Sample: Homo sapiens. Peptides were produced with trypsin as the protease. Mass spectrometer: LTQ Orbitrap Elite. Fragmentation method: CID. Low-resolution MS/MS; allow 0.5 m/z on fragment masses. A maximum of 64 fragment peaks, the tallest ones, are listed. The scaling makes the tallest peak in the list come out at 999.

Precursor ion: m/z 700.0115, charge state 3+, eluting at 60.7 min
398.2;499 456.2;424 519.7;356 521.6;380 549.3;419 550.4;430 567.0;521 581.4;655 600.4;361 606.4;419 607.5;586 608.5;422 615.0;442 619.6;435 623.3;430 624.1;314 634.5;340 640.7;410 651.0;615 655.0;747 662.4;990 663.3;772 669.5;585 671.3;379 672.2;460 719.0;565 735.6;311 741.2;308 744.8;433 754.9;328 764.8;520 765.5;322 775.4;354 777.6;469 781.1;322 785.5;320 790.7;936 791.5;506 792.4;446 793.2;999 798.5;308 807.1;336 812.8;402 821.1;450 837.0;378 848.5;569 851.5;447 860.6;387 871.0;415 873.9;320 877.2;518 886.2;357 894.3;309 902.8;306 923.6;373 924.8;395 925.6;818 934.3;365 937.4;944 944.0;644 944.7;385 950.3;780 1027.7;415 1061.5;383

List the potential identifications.
VLKDNVEM[+15.9949]DTFQIEC[+57.0215]LK, very high, 99%

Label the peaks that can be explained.
y4 (549.3) | y5 (662.4) | y7 (937.4) | y8^2 (519.7) | y10^2 (651.0) | y12^2 (764.8) | b4 (456.2) | b6 (669.5) | b7 (798.5) | b10^2 (581.4) | b11^2 (655.0) | b12^2 (719.0)

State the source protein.
Mannan-binding lectin serine protease 1 (MASP1, P48740), residues 335 to 351.

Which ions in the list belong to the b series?
b4, b6, b7, b10, b11 and b12.

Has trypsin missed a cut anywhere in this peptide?
Yes; the enzyme missed 1, after K3.